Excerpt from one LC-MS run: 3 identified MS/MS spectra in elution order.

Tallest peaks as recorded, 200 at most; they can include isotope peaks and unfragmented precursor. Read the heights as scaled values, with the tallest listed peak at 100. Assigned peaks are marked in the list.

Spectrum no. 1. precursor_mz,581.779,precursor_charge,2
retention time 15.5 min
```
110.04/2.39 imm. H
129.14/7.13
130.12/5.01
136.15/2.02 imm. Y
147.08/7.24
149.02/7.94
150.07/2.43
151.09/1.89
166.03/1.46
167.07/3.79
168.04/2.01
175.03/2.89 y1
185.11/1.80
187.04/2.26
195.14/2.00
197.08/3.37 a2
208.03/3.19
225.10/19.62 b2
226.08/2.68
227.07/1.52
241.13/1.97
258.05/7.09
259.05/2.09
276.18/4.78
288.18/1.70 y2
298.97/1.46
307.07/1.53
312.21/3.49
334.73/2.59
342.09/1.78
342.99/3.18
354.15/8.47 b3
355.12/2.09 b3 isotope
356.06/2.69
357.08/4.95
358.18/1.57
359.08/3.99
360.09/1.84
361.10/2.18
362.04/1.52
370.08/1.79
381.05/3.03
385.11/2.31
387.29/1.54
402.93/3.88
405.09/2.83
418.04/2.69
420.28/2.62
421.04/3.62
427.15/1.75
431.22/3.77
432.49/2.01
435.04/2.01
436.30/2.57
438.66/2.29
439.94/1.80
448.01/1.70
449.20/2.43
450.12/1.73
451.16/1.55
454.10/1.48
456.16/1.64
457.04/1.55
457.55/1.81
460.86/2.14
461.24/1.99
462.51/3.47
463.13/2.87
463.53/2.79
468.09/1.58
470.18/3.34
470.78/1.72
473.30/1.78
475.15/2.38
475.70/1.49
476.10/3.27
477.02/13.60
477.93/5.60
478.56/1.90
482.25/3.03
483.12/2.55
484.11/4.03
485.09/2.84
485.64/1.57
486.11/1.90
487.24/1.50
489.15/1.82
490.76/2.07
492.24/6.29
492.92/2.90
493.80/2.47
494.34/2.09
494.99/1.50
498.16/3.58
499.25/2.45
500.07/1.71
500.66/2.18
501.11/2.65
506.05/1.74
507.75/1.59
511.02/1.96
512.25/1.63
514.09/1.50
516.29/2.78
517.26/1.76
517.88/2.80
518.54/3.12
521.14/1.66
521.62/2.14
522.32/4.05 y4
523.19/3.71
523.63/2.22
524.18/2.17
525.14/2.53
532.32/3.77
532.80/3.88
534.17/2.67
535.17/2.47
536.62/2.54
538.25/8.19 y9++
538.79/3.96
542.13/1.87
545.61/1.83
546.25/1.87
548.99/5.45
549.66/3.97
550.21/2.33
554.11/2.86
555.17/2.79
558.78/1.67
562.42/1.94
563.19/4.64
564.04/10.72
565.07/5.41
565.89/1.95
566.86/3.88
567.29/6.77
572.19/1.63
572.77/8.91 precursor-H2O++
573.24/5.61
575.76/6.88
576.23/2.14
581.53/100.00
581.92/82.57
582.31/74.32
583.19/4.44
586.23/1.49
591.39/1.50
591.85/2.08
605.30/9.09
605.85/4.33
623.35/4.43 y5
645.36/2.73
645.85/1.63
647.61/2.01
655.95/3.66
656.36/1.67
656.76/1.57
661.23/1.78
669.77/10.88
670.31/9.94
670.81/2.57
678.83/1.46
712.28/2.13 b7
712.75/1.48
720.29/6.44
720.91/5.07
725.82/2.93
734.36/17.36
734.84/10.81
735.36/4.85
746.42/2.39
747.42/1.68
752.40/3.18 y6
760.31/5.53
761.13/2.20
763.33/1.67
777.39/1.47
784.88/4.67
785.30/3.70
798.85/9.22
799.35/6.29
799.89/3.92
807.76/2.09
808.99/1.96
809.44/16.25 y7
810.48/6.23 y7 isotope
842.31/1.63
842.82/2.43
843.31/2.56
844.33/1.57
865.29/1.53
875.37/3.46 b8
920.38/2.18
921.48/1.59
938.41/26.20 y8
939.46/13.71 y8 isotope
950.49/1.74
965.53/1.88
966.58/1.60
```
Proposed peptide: SHEGETAYIR
How sure: secure
Intensity explained: 15%; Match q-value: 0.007; Precursor neutral mass: 1161.543 Da

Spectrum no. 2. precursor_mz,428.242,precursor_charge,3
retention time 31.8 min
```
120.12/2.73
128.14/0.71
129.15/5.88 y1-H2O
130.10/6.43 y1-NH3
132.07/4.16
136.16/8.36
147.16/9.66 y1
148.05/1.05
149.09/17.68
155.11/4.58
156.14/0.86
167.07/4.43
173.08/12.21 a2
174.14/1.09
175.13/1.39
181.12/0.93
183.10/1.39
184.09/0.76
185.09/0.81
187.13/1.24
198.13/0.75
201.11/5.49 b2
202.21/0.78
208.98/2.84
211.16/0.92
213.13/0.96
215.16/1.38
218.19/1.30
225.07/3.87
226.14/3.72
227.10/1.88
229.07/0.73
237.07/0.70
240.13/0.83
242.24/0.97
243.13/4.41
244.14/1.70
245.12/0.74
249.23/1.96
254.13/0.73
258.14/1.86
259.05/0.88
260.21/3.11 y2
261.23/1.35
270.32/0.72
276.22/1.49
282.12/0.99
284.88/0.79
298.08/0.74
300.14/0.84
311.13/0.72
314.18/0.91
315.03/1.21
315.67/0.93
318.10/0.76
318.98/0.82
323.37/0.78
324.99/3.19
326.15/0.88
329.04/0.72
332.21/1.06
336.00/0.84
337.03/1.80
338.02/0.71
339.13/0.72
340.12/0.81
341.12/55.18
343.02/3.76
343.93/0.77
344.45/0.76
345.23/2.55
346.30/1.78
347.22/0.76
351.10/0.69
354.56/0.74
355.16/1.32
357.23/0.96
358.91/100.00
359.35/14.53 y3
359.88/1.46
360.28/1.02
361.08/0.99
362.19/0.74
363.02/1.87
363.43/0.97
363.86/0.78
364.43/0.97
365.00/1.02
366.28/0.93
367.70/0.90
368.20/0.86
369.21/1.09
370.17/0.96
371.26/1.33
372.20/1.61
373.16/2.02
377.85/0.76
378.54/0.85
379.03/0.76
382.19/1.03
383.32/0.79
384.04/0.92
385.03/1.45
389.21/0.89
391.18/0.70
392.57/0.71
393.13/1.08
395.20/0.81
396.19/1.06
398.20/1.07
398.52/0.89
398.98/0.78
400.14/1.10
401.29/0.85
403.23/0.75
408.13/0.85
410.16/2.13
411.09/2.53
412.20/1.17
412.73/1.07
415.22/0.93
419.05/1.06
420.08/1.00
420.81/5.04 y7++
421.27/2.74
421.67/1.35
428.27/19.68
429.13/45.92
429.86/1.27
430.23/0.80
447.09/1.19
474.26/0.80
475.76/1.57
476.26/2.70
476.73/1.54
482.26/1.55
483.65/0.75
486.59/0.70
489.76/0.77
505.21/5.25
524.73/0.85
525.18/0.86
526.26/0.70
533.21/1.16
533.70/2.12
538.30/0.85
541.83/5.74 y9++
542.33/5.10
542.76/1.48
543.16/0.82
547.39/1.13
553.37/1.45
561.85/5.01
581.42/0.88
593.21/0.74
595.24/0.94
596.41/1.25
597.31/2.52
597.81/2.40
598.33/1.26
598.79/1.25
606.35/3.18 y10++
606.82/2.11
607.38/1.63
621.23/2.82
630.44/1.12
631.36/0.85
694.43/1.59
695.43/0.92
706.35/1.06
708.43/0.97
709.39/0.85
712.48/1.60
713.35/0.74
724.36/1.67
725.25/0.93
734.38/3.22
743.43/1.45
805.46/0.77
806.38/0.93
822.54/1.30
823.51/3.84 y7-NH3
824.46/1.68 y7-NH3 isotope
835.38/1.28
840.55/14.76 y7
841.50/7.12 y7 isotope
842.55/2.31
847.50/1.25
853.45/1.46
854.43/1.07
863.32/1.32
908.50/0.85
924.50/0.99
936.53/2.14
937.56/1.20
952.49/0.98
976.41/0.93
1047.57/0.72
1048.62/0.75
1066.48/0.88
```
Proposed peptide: AENQPIRDVLK
How sure: probable
Intensity explained: 17%; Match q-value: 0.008; Precursor neutral mass: 1281.704 Da

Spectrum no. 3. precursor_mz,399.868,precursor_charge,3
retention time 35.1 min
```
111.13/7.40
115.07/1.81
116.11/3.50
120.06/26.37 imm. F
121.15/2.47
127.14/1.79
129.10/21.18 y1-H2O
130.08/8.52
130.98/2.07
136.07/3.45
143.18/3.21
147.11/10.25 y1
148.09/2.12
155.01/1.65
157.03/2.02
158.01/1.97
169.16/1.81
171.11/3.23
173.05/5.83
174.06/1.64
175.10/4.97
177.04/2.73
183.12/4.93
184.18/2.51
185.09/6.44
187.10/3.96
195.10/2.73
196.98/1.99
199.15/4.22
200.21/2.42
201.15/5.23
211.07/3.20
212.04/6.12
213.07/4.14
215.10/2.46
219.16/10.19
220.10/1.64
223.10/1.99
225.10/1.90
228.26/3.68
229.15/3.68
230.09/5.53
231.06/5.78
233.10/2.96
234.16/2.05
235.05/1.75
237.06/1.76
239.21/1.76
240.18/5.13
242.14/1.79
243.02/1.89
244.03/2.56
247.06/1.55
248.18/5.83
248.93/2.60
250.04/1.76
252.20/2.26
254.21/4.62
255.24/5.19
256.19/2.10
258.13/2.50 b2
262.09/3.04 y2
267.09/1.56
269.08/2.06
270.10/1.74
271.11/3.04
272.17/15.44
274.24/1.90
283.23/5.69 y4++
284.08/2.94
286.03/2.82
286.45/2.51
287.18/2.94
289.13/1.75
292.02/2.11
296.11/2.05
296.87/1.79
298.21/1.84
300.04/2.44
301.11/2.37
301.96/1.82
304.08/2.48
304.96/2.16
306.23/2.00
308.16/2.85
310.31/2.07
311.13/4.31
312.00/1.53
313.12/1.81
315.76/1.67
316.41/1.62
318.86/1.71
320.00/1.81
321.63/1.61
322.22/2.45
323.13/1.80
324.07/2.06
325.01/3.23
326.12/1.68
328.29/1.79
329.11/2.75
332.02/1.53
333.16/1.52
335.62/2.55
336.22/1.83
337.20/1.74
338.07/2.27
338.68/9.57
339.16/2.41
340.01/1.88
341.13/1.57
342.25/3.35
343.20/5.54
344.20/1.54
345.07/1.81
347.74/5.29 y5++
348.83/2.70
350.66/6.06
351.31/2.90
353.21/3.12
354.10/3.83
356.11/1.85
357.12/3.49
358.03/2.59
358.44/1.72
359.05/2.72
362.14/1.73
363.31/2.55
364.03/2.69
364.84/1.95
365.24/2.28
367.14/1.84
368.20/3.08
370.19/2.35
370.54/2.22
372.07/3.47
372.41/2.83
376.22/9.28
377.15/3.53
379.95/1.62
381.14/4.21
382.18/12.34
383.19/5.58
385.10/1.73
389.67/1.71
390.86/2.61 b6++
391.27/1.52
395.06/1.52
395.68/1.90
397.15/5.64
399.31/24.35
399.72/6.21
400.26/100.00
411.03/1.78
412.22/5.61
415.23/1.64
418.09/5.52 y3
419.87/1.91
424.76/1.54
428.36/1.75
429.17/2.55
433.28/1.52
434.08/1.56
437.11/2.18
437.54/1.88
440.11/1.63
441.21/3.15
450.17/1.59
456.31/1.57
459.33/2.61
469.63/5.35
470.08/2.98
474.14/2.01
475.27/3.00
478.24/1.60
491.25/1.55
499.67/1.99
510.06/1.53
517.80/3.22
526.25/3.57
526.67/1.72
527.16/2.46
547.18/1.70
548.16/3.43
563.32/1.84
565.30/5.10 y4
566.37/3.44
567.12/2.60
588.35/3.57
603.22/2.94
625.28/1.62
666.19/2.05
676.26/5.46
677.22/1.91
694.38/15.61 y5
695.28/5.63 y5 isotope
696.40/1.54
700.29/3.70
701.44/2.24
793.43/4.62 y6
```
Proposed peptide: EQFVEFRDK
How sure: probable
Intensity explained: 14%; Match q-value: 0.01; Precursor neutral mass: 1196.582 Da

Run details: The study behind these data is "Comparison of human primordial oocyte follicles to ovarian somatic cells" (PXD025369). Derived from Homo sapiens. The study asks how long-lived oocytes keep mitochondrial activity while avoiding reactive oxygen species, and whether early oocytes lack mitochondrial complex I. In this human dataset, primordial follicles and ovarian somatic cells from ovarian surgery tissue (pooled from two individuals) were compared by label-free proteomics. Sample conditions: clinical group: ovarian surgery patients. Proteins were subjected to digestion with trypsin. Mass spectrometer Orbitrap Eclipse, fragmentation HCD. Low-resolution MS/MS; allow 0.5 m/z on fragment masses.